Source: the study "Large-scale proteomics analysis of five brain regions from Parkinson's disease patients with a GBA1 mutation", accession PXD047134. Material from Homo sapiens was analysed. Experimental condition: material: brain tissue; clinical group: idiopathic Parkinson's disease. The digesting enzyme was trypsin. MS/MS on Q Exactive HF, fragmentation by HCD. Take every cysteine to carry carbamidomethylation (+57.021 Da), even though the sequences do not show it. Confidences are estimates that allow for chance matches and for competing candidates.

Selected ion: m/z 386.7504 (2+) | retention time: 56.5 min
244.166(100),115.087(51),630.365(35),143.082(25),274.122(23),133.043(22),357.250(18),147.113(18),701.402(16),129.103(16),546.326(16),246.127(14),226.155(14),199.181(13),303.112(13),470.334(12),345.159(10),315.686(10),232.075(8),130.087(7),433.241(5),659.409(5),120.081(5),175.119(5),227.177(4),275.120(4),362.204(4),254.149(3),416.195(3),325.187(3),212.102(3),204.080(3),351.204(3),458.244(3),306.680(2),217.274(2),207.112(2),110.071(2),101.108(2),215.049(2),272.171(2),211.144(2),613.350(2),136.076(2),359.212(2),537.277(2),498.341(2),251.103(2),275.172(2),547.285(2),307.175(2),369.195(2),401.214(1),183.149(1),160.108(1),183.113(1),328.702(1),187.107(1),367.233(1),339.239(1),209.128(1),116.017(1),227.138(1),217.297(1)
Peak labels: 147.113 -> y1 | 275.172 -> y3 | 362.204 -> y4 | 433.241 -> y5 | 546.326 -> y6 | 659.409 -> y7 | 227.177 -> b2 | 129.103 -> y1-H2O | 130.087 -> y1-NH3 | 199.181 -> a2 | 101.108 -> imm(K)
Possible sequences:
#1 LLLASGAK (confidence 75%)
#2 IILTGQK (confidence 15%)
Measured neutral mass: 771.486 Da
Probable co-eluting peptide: AACLLPK [z=2] - 143.082 -> b2 | 244.166 -> y2 | 303.112 -> b3 | 357.250 -> y3 | 416.195 -> b4 | 470.334 -> y4 | 630.365 -> y5 | 701.402 -> y6